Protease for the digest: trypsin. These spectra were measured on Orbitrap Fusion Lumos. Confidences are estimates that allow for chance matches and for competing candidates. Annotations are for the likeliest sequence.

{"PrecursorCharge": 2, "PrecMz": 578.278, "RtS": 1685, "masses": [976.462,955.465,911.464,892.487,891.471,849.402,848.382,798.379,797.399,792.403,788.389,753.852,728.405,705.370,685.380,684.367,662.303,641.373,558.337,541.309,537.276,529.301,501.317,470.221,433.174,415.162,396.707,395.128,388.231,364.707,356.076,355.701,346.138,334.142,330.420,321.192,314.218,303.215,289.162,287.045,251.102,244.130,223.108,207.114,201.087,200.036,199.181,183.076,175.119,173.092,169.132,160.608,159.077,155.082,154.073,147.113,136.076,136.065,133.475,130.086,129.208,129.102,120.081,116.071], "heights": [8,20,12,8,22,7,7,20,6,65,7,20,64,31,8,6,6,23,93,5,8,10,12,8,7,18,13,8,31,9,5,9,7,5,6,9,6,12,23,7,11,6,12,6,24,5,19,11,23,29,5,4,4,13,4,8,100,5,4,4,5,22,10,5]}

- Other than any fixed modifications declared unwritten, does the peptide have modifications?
  Yep: oxidation on M5.

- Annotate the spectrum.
  175.12,y_1
289.16,y_2
388.23,y_3
501.32,y_4
558.34,y_5
705.37,y_6
792.40,y_7
396.71,y_7(2+)
955.47,y_8
201.09,b_2
541.31,y_5-NH3
641.37,y_6-CH4SO
728.41,y_7-CH4SO
364.71,y_7-CH4SO(2+)
891.47,y_8-CH4SO
183.08,b_2-H2O
346.14,b_3-H2O
433.17,b_4-H2O
173.09,a_2
223.11,int YS-CO
251.10,int YS
136.08,Y immonium

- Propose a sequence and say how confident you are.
  EAYSM[Oxidation]GLVNR
Match probability: 99%

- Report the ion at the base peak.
  Peak m/z 136.076 -> Y immonium: the immonium ion of tyrosine.